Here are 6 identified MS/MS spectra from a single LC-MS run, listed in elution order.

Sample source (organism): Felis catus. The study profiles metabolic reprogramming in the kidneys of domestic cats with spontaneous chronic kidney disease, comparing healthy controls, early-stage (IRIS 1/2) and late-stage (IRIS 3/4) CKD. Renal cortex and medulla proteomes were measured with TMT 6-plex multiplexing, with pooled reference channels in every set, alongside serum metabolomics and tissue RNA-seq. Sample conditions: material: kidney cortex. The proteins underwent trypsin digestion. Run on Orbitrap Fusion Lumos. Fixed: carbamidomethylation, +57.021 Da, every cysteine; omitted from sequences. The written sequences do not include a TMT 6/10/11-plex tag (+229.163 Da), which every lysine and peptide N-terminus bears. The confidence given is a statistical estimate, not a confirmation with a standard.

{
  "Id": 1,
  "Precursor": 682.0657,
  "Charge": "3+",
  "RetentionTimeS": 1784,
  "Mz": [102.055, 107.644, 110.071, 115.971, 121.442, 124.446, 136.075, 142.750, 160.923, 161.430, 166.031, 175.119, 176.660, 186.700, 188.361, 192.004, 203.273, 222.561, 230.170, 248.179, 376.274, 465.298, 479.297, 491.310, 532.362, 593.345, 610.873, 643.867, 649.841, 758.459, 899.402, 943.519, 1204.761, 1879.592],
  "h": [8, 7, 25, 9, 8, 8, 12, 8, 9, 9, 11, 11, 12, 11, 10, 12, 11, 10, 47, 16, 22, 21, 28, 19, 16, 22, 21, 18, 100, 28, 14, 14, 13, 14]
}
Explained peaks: y1 +K at 376.274 | y3 +GV at 532.362 | y5 +PE at 758.459 | b4(2+) at 479.297 | b6(2+) +PM at 593.345 | b7(2+) +T at 643.867 | immonium E at 102.055 | whole tag at 230.170
Sequence: QKNQPMTPEGVK, probability 90%
Precursor mass error: -0.1 ppm
Bond coverage: 5 of 11
Measured neutral mass: 2043.175 Da

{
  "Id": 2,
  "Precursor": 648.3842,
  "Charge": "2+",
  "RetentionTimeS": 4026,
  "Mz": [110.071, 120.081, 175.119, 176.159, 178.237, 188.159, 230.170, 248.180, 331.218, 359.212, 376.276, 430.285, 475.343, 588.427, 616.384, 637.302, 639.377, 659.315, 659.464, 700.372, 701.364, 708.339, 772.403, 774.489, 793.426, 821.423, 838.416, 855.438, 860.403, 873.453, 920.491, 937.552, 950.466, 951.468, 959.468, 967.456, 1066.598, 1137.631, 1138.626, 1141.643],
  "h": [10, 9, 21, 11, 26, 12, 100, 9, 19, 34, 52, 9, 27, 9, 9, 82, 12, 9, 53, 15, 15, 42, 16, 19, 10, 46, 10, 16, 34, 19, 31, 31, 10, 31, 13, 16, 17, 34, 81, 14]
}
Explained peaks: y1 +K at 376.276 | y2 +V at 475.343 | y3 +L at 588.427 | y4 +A at 659.464 | y5 +D at 774.489 | y6 +Y at 937.552 | b1 +E at 359.212 | b3 +YD at 637.302 | b4 +A at 708.339 | b5 +L at 821.423 | b6 +V at 920.491 | a1 at 331.218 | a5 at 793.426 | prec-H2O(2+) at 639.377 | whole tag at 230.170
Sequence: EYDALVK, probability 99%
Precursor mass error: -0.0 ppm
Bond coverage: 6 of 6
Measured neutral mass: 1294.754 Da

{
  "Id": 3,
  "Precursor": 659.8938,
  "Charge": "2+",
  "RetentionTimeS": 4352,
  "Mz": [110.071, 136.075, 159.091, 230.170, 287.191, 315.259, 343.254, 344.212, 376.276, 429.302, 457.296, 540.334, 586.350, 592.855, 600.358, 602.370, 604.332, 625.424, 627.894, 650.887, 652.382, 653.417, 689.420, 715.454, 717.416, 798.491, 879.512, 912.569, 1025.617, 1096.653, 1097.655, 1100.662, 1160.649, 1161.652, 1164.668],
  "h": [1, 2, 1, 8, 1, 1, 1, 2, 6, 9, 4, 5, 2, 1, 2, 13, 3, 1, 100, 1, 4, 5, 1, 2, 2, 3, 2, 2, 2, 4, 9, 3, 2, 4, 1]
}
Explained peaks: y1 +K at 376.276 | y3 +PE at 602.370 | y4 +L at 715.454 | b1 +G at 287.191 | b2 +G at 344.212 | b3 +I at 457.296 | b4 +M(ox) at 604.332 | b5 +L at 717.416 | y5-CH4SO at 798.491 | b4-CH4SO at 540.334 | b5-CH4SO at 653.417 | b7-CH4SO at 879.512 | a3 at 429.302 | a5 at 689.420 | prec-CH4SO(2+) at 627.894 | prec-H2O(2+) at 650.887 | whole tag at 230.170
Sequence: GGIM(ox)LPEK, probability 99%
Precursor mass error: -0.1 ppm
Bond coverage: 6 of 7
Measured neutral mass: 1317.773 Da

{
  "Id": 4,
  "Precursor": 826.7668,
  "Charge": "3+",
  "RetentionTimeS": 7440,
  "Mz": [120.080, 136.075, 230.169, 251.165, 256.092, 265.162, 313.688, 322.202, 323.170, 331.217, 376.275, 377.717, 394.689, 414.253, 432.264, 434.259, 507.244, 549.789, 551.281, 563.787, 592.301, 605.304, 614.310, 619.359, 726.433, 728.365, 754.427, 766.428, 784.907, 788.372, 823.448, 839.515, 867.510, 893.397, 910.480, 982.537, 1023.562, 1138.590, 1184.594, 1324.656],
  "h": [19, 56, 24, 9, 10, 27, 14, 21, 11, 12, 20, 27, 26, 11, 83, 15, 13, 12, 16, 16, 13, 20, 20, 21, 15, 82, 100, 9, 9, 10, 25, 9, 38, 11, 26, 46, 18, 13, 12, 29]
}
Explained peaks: y1 +K at 376.275 | y3 +NE at 619.359 | y4 +F at 766.428 | y5 +G at 823.448 | y6 +S at 910.480 | y7 +L at 1023.562 | y8 +D at 1138.590 | b5 at 788.372 | b5(2+) at 394.689 | b8(2+) +GPA at 507.244 | b9(2+) +I at 563.787 | b10(2+) +T at 614.310 | b12(2+) +ID at 728.365 | b13(2+) +L at 784.907 | b10-H2O(2+) at 605.304 | immonium F at 120.080 | whole tag at 230.169
Sequence: GDRDDGPAITIDLSGFNEK, probability 99%
Precursor mass error: -0.7 ppm
Bond coverage: 11 of 18
Measured neutral mass: 2477.279 Da

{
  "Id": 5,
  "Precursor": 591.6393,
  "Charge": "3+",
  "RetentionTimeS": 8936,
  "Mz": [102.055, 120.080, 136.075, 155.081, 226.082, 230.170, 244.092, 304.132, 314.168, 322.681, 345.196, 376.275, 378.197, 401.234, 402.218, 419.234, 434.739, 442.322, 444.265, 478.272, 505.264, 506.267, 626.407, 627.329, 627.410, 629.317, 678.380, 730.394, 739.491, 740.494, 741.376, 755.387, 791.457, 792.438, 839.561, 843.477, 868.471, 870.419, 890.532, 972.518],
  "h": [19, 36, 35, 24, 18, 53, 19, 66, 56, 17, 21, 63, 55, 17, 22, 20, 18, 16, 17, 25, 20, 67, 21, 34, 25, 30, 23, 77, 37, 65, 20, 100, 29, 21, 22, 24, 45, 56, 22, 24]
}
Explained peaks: y3 +PGM at 304.132 | b2 +GN at 401.234 | b5 +LTD at 730.394 | b6 +L at 843.477 | b7 +E at 972.518 | immonium E at 102.055 | whole tag at 230.170
Sequence: GNLTDLENNGIVPGM, probability 90%
Precursor mass error: -0.9 ppm
Bond coverage: 5 of 14
Measured neutral mass: 1771.896 Da

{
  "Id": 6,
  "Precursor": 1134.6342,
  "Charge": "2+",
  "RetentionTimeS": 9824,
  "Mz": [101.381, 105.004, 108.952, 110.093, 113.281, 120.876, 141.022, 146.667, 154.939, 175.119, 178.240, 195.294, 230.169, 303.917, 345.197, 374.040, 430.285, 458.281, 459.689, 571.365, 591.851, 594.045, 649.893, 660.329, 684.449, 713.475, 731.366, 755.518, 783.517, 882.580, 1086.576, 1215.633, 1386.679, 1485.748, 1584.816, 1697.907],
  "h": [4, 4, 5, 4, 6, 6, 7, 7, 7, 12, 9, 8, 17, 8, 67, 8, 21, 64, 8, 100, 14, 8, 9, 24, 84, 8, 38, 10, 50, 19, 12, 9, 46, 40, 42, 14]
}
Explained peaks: y1 +R at 175.119 | y5 at 660.329 | y6 +A at 731.366 | y9 +IIE at 1086.576 | y12 +GNE at 1386.679 | y13 +V at 1485.748 | y14 +V at 1584.816 | y15 +I at 1697.907 | b1 +D at 345.197 | b2 +I at 458.281 | b3 +L at 571.365 | b4 +I at 684.449 | b5 +V at 783.517 | b6 +V at 882.580 | a2 at 430.285 | a5 at 755.518 | whole tag at 230.169
Sequence: DILIVVGNEIIEAPMAWR, probability 99%
Precursor mass error: -0.5 ppm
Bond coverage: 10 of 17
Measured neutral mass: 2267.254 Da